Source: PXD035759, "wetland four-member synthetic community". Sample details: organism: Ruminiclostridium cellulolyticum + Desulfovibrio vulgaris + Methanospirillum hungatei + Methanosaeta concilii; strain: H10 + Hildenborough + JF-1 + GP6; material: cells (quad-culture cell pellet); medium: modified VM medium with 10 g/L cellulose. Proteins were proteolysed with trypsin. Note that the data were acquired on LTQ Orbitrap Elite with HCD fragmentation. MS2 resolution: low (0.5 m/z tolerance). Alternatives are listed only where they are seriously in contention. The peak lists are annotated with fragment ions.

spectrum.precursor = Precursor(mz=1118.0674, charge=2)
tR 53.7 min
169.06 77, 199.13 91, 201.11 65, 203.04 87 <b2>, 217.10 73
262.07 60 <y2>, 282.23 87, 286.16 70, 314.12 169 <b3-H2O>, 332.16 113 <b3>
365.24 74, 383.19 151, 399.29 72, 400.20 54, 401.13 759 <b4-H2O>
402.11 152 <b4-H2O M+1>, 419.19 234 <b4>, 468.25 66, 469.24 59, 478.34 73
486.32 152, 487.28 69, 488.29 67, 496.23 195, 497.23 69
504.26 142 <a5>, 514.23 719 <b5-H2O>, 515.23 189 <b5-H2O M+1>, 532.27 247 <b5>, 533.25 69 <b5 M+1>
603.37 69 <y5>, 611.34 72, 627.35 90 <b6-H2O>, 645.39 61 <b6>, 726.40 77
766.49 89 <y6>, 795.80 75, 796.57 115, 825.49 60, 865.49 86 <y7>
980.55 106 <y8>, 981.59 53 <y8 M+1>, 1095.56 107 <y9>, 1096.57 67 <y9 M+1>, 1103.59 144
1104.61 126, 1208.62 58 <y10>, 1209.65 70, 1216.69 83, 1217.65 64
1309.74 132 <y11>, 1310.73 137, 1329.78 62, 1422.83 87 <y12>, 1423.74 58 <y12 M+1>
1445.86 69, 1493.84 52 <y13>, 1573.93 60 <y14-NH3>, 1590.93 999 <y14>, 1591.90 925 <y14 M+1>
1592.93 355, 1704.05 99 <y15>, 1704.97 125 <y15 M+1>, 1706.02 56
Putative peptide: DSESIIPALTIDDVYDLIDK
Probability: 99%
Modified residues: none
Calculated monoisotopic mass: 2234.1206 Da
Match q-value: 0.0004
From protein: Acetylglutamate kinase (argB, B8I8A5)
Location: 220-239
Species: Ruminiclostridium cellulolyticum
Residues whose order the peaks leave open: D1-S2, D16-I18, D19-K20